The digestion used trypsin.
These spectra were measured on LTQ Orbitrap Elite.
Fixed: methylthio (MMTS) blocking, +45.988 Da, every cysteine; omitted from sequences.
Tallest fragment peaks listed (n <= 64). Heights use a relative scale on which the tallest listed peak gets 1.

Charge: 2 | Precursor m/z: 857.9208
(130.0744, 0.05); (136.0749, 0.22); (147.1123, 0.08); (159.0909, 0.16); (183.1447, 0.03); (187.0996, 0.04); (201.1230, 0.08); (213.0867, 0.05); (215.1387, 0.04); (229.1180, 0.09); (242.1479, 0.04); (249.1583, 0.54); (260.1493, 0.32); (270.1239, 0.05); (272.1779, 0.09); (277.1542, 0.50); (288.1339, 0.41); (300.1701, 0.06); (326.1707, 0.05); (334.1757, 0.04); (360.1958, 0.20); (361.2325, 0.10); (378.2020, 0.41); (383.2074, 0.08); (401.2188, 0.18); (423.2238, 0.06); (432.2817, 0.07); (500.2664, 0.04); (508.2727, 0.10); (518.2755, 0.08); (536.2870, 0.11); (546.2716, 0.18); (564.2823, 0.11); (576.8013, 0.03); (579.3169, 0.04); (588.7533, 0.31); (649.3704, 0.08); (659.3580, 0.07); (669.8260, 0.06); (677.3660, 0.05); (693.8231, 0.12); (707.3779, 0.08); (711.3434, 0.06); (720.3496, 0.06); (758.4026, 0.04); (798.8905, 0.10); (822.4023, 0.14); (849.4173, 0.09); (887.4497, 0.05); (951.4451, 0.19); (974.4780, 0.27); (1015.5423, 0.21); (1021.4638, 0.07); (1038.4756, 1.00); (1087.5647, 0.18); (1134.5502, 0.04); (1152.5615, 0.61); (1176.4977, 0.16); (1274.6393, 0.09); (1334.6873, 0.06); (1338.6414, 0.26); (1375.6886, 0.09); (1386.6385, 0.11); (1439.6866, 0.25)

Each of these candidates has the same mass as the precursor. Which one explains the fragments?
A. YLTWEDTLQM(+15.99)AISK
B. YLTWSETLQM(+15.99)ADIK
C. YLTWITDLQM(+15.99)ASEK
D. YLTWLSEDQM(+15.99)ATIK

Candidate D. Series b and y, matched ions: 4 for A, 4 for B, 8 for C and 11 for D.

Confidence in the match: very high
Ions assigned: 1038.4756 [y9] | 249.1583 [a2] | 277.1542 [b2] | 288.1339 [TW internal] | 378.2020 [b3] | 974.4780 [y9-CH4SO] | 136.0749 [immonium Y] | 360.1958 [b3-H2O] | 951.4451 [y8] | 1087.5647 [y10-CH4SO] | 546.2716 [b4-H2O] | 401.2188 [LTW internal] | 159.0909 [immonium W] | 822.4023 [y7] | 564.2823 [b4] | 536.2870 [a4] | 272.1779 [WL-CO internal] | 147.1123 [y1] | 707.3779 [y6] | 201.1230 [LS internal] | 649.3704 [a5] | 383.2074 [LTW-H2O internal] | 659.3580 [b5-H2O] | 432.2817 [y4] | 300.1701 [WL internal] | 677.3660 [b5] | 887.4497 [y8-CH4SO] | 270.1239 [TW-H2O internal] | 579.3169 [y5] | 215.1387 [LT internal] | 758.4026 [y7-CH4SO]